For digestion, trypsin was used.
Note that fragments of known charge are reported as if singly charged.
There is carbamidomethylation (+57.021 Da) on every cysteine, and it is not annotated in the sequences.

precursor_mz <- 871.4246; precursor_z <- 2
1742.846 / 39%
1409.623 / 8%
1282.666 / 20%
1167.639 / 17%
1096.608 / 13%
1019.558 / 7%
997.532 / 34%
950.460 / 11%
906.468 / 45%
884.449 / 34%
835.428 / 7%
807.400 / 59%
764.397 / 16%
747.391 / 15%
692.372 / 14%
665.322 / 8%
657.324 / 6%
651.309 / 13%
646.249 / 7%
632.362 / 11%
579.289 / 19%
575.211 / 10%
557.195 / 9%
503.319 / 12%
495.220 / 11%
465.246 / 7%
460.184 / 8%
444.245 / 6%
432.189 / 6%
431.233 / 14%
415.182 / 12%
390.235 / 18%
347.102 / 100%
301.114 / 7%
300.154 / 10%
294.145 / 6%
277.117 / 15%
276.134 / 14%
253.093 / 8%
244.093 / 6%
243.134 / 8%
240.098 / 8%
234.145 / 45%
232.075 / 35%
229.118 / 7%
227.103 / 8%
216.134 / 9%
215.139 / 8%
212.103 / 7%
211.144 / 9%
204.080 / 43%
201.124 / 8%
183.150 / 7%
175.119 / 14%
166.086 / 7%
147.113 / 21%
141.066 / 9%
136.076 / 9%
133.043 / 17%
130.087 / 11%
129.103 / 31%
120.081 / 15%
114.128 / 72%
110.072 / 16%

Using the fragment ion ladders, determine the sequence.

Given a precursor m/z of 871.4246 and a charge of 2+, the neutral mass equals 1740.835 Da.

Beginning at water plus a proton (19.018), read the y ions from the C-terminus:
y1 147.113: +128.095 = K
y2 234.145: +87.032 = S
y 390.235: +156.090 = a gap, perhaps R, or G + V
y 503.319: +113.084 = L/I
y 632.362: +129.043 = E
y 747.391: +115.029 = D
y 884.449: +137.058 = H
y 997.532: +113.083 = L/I
y 1096.608: +99.076 = V
y 1167.639: +71.031 = A
y 1282.666: +115.027 = D
Whole peptide (MH+) minus the last y ion: 459.18 = a stretch of undetermined residues

Start at 1.007 (a proton) and follow the b series from the N-terminus:
b2 232.075: +231.068 = a gap, perhaps A + C(+57.02)
b3 347.102: +115.027 = D
b4 460.184: +113.082 = L/I
b5 575.211: +115.027 = D
b6 646.249: +71.038 = A

Reading, N- to C-terminus: {231.068}DLDAVLHDEL{156.090}SK (unresolved stretches are given as masses). L stands for leucine or isoleucine, which have the same mass.

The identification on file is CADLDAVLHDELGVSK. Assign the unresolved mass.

C[Carbamidomethyl]A weighs 231.068, for the gap of 231.068.
GV weighs 156.090, for the gap of 156.090.
Calculated mass 1740.835 Da; observed 1740.835 Da.

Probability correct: 99%
Identified fragments:
- 347.10: b3
- 234.15: y2
- 204.08: a2
- 232.08: b2
- 884.45: y8
- 997.53: y9
- 129.10: y1-H2O
- 147.11: y1
- 1282.67: y12
- 390.24: y4
- 1167.64: y11
- 133.04: a1
- 110.07: H immonium
- 747.39: y7
- 1096.61: y10
- 503.32: y5
- 415.18: internal ADLD
- 130.09: y1-NH3
- 632.36: y6
- 495.22: internal LHDE
- 575.21: b5
- 300.15: internal ADL
- 216.13: y2-H2O
- 215.14: internal EL-CO
- 460.18: b4
- 201.12: internal DL-CO
- 253.09: internal HD
- 243.13: internal EL
- 646.25: b6
- 465.25: internal VLHD
- 229.12: internal DL
- 432.19: a4